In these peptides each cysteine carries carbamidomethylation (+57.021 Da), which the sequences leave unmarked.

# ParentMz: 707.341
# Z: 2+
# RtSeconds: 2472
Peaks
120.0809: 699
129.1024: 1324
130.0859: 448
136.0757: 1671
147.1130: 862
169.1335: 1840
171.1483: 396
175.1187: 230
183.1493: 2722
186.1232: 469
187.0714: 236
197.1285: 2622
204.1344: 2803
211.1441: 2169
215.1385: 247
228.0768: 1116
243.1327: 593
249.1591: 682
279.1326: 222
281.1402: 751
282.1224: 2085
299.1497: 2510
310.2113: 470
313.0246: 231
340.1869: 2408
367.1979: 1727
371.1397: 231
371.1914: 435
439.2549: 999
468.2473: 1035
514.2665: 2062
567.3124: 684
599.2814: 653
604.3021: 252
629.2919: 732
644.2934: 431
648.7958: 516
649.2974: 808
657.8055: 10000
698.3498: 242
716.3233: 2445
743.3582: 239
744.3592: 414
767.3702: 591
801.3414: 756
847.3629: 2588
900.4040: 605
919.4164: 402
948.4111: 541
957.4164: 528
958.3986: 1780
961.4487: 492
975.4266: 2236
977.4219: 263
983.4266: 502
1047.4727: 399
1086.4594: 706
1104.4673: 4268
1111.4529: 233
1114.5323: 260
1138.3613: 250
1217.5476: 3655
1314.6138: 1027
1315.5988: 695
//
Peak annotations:
* 120.0809 = imm(F)
* 129.1024 = y1-H2O
* 130.0859 = y1-NH3
* 136.0757 = imm(Y)
* 147.1130 = y1
* 169.1335 = a2
* 183.1493 = PL-CO internal
* 186.1232 = y2-H2O
* 197.1285 = b2
* 204.1344 = y2
* 211.1441 = PL internal
* 215.1385 = LE-CO internal
* 243.1327 = LE internal
* 310.2113 = b3
* 340.1869 = PLE internal
* 367.1979 = y3
* 371.1914 = LEQ internal
* 439.2549 = b4
* 468.2473 = PLEQ internal
* 514.2665 = y4
* 567.3124 = b5
* 599.2814 = PLEQM internal
* 629.2919 = y5
* 648.7958 = y11-H2O++
* 649.2974 = y11-NH3++
* 657.8055 = y11++
* 698.3498 = b6
* 716.3233 = y6
* 767.3702 = b7-H2O
* 847.3629 = y7
* 900.4040 = b8
* 957.4164 = y8-H2O
* 958.3986 = y8-NH3
* 975.4266 = y8
* 1047.4727 = b9
* 1086.4594 = y9-H2O
* 1104.4673 = y9
* 1217.5476 = y10
* 1314.6138 = y11
Peptide call: VPLEQMSDFYGK
P(correct): 99%
PTMs: none
Chemical formula: C64H96N14O20S
Calculated mass: 1412.6646 Da
Intensity explained: 81%
Bonds covered: 11 of 11
Protein match: 5'-nucleotidase domain-containing protein 3 (NT5DC3, Q86UY8)
Protein positions: 194-205
Taxon: Homo sapiens

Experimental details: The sample is from Homo sapiens. Fragmented using HCD.